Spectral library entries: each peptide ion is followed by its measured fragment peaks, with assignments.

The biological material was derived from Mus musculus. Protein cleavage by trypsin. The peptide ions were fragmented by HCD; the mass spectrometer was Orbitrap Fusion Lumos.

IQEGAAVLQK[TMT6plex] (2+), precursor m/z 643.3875
m=136.076 h=3
m=143.118 h=4 = internal AV-CO
m=169.061 h=3
m=171.113 h=3 = internal AV
m=178.203 h=15
m=186.087 h=8
m=200.103 h=5 = internal GAA
m=208.097 h=5
m=212.103 h=3
m=224.103 h=3
m=225.123 h=14 = b2-NH3
m=230.113 h=4 = internal QE-CO
m=230.170 h=30 = tag ion
m=240.098 h=6 = internal QE-H2O
m=241.082 h=5
m=242.150 h=30 = b2
m=258.108 h=18 = internal QE
m=268.166 h=7
m=283.140 h=4
m=298.103 h=7
m=299.171 h=4 = internal GAAV
m=311.135 h=8
m=315.130 h=4 = internal QEG
m=329.146 h=11 = internal EGAA
m=341.146 h=7
m=368.157 h=5
m=369.140 h=16
m=371.192 h=6 = b3
m=376.276 h=56 = y1
m=382.209 h=3
m=386.167 h=6 = internal QEGA
m=410.204 h=3 = b4-H2O
m=428.214 h=6 = b4
m=433.298 h=3
m=439.194 h=4
m=440.178 h=10
m=454.230 h=3
m=457.204 h=5
m=458.281 h=4
m=461.788 h=3
m=486.324 h=5 = y2-H2O
m=487.308 h=13 = y2-NH3
m=490.319 h=7
m=497.798 h=5
m=504.334 h=64 = y2
m=560.361 h=4
m=566.322 h=3
m=577.840 h=6 = y9-H2O++
m=579.329 h=35
m=600.392 h=3 = y3-NH3
m=611.329 h=14
m=617.418 h=100 = y3
m=637.387 h=6
m=696.424 h=4
m=716.487 h=51 = y4
m=770.497 h=3 = y5-NH3
m=787.523 h=44 = y5
m=858.560 h=11 = y6
m=915.582 h=34 = y7
m=1002.536 h=4
m=1026.613 h=8 = y8-H2O
m=1044.624 h=45 = y8
m=1100.591 h=4
m=1155.655 h=5 = y9-NH3
Conf.: high, 99%

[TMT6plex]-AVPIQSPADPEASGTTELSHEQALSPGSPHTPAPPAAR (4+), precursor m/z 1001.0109
m=174.160 h=3
m=175.119 h=5 = y1
m=178.201 h=31
m=185.092 h=2 = internal SP
m=199.107 h=2 = internal TP
m=227.102 h=6 = internal PE
m=230.170 h=3 = tag ion
m=235.119 h=7 = internal PH
m=249.168 h=6
m=273.212 h=4 = a1
m=284.124 h=15 = internal PAD
m=298.140 h=4 = internal PEA
m=301.207 h=15 = b1
m=339.203 h=2 = internal PIQ
m=371.156 h=4 = internal SPAD
m=372.281 h=8 = a2
m=400.276 h=41 = b2
m=414.246 h=2 = y4
m=441.246 h=3
m=451.266 h=5
m=494.272 h=5 = y5-NH3
m=497.329 h=4 = b3
m=498.773 h=2 = y10-H2O++
m=511.298 h=12 = y5
m=582.337 h=3 = y6
m=582.418 h=5 = a4
m=610.412 h=23 = b4
m=628.332 h=2 = y13++
m=666.321 h=4
m=679.388 h=34 = y7
m=709.351 h=5
m=710.476 h=3 = a5
m=736.408 h=2
m=738.471 h=18 = b5
m=780.436 h=11 = y8
m=797.509 h=3 = a6
m=807.492 h=7 = b6-H2O
m=825.502 h=17 = b6
m=894.541 h=3
m=917.494 h=4 = y9
m=937.509 h=3
m=937.582 h=100
m=937.656 h=3
m=993.592 h=3 = b8
m=994.592 h=3
m=1014.547 h=12 = y10
m=1108.618 h=21 = b9
m=1141.510 h=3
m=1158.593 h=2 = y12
m=1238.633 h=2 = y13-NH3
m=1255.651 h=20 = y13
m=1299.144 h=3
m=1325.657 h=2 = y14-NH3
m=1342.683 h=12 = y14
m=1394.648 h=2
m=1438.686 h=2 = y29-NH3++
m=1439.205 h=2
m=1447.709 h=5
m=1455.780 h=3 = y15
m=1456.775 h=4 = y15 iso1
m=1526.802 h=4 = y16
m=1654.863 h=3 = y17
m=1655.865 h=4 = y17 iso1
m=1784.909 h=4
Conf.: high, 99%

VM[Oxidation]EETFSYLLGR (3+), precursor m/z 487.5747
m=120.081 h=88 = immonium F
m=136.076 h=100 = immonium Y
m=155.118 h=2
m=158.092 h=17 = y1-NH3
m=166.086 h=37
m=171.113 h=3 = internal LG
m=172.108 h=6
m=173.092 h=3
m=175.119 h=33 = y1
m=178.199 h=10
m=178.206 h=9
m=183.113 h=5 = b2-CH4SO
m=195.077 h=3
m=198.087 h=3
m=199.181 h=11 = internal LL-CO
m=213.087 h=6 = internal ET-H2O
m=215.114 h=24 = y2-NH3
m=223.108 h=24 = internal SY-CO
m=227.176 h=4 = internal LL
m=230.085 h=6
m=231.098 h=4 = internal ET
m=232.141 h=34 = y2
m=235.108 h=4 = internal FS
m=241.082 h=4 = internal EE-H2O
m=247.111 h=23 = b2
m=249.091 h=3 = internal M[Oxidation]E-CO
m=249.160 h=13 = internal YL-CO
m=251.103 h=13 = internal SY
m=259.075 h=5 = internal M[Oxidation]E-H2O
m=259.092 h=3 = internal EE
m=277.086 h=21 = internal M[Oxidation]E
m=277.155 h=7 = internal YL
m=312.156 h=6 = b3-CH4SO
m=316.133 h=3
m=318.145 h=2
m=324.119 h=7
m=328.198 h=20 = y3-NH3
m=332.160 h=3
m=342.130 h=13 = internal EET-H2O
m=345.225 h=87 = y3
m=360.140 h=6 = internal EET
m=364.187 h=7 = internal SYL
m=376.154 h=16 = b3
m=388.118 h=3 = internal M[Oxidation]EE-H2O
m=406.128 h=17 = internal M[Oxidation]EE
m=423.272 h=5
m=425.167 h=2
m=441.198 h=5 = b4-CH4SO
m=441.282 h=6 = y4-NH3
m=458.309 h=83 = y4
m=471.155 h=3
m=477.202 h=3 = a4
m=505.197 h=11 = b4
m=507.176 h=6 = internal M[Oxidation]EET
m=524.236 h=3
m=542.246 h=4 = b5-CH4SO
m=588.234 h=10 = b5-H2O
m=606.245 h=5 = b5
m=621.372 h=48 = y5
m=690.394 h=5 = y6-H2O
m=708.404 h=45 = y6
m=758.069 h=3
m=855.473 h=3 = y7
m=938.508 h=3 = y8-H2O
Conf.: high, 99%

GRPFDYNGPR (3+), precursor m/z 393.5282
m=120.081 h=12 = immonium F
m=136.076 h=100 = immonium Y
m=136.589 h=4 = y2++
m=138.066 h=5
m=140.082 h=5
m=147.044 h=3
m=155.045 h=5
m=155.081 h=9 = internal GP
m=158.092 h=8 = y1-NH3
m=172.108 h=6
m=175.119 h=32 = y1
m=178.201 h=18
m=178.207 h=4
m=183.149 h=3
m=190.061 h=3
m=197.103 h=69 = b2-NH3
m=207.076 h=6
m=209.103 h=5
m=212.139 h=3
m=214.130 h=30 = b2
m=215.114 h=5
m=215.632 h=19
m=217.134 h=20 = internal PF-CO
m=224.103 h=15
m=226.119 h=4
m=230.170 h=21
m=233.092 h=4
m=245.128 h=7 = internal PF
m=251.103 h=7
m=252.098 h=5
m=255.145 h=11 = y2-NH3
m=262.155 h=4
m=272.172 h=11 = y2
m=274.653 h=5
m=288.171 h=3
m=294.156 h=4 = b3-NH3
m=311.183 h=6 = b3
m=312.167 h=11 = y3-NH3
m=320.136 h=4
m=329.193 h=39 = y3
m=338.146 h=3
m=360.155 h=22 = internal PFD
m=376.276 h=15
m=391.173 h=4
m=408.199 h=5
m=409.183 h=11
m=426.210 h=33 = y4-NH3
m=427.282 h=5
m=430.256 h=22 = a4
m=443.236 h=32 = y4
m=454.204 h=4 = b8++
m=458.251 h=13 = b4
m=491.804 h=4
m=496.300 h=3
m=501.293 h=21
m=515.351 h=4
m=573.278 h=70 = b5
m=589.273 h=11 = y5-NH3
m=602.253 h=5
m=606.299 h=6 = y5
m=628.434 h=4
m=708.346 h=4
m=715.336 h=4
m=812.388 h=4
Conf.: high, 99%

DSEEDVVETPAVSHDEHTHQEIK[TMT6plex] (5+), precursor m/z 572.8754
m=140.071 h=8
m=141.102 h=20 = internal PA-CO
m=169.097 h=36 = internal PA
m=175.071 h=19 = a2
m=178.201 h=11
m=185.056 h=9 = b2-H2O
m=185.092 h=8
m=187.108 h=12 = internal VS
m=199.072 h=8 = internal SE-H2O
m=203.066 h=11 = b2
m=213.087 h=9
m=217.082 h=8 = internal SE
m=229.118 h=12 = internal VE
m=230.170 h=10 = tag ion
m=241.082 h=11
m=245.077 h=10 = internal ED
m=268.166 h=11 = internal PAV
m=270.145 h=8 = internal TPA
m=314.099 h=25 = b3-H2O
m=332.109 h=9 = b3
m=356.109 h=18 = internal EED-H2O
m=364.729 h=9 = y4-H2O++
m=374.120 h=11 = internal EED
m=376.276 h=50 = y1
m=396.172 h=100
m=414.182 h=43
m=442.264 h=16 = y5++
m=443.141 h=11 = b4-H2O
m=461.152 h=16 = b4
m=489.361 h=40 = y2
m=492.788 h=8 = y6++
m=530.601 h=10 = y11+++
m=558.169 h=16 = b5-H2O
m=561.318 h=10 = y7++
m=563.624 h=9 = y12+++
m=576.179 h=32 = b5
m=587.303 h=10 = y13+++
m=607.284 h=8 = internal PAVSHD
m=613.984 h=11
m=616.834 h=9 = y8-H2O++
m=618.403 h=54 = y3
m=619.654 h=39 = y14+++
m=619.988 h=52 = y14+++ iso1
m=625.839 h=9 = y8++
m=657.237 h=15 = b6-H2O
m=675.247 h=25 = b6
m=683.352 h=24 = y9++
m=729.436 h=13 = y4-NH3
m=743.376 h=7 = y10-NH3++
m=746.462 h=59 = y4
m=751.882 h=31 = y10++
m=774.316 h=8 = b7
m=786.393 h=19 = y11-H2O++
m=786.892 h=21 = y11-NH3++
m=795.398 h=74 = y11++
m=836.426 h=7 = y12-NH3++
m=844.932 h=26 = y12++
m=845.433 h=29 = y12++ iso1
m=880.450 h=22 = y13++
m=883.520 h=32 = y5
m=928.977 h=18 = y14++
m=929.478 h=24 = y14++ iso1
m=984.568 h=19 = y6
m=1121.627 h=9 = y7
Conf.: high, 99%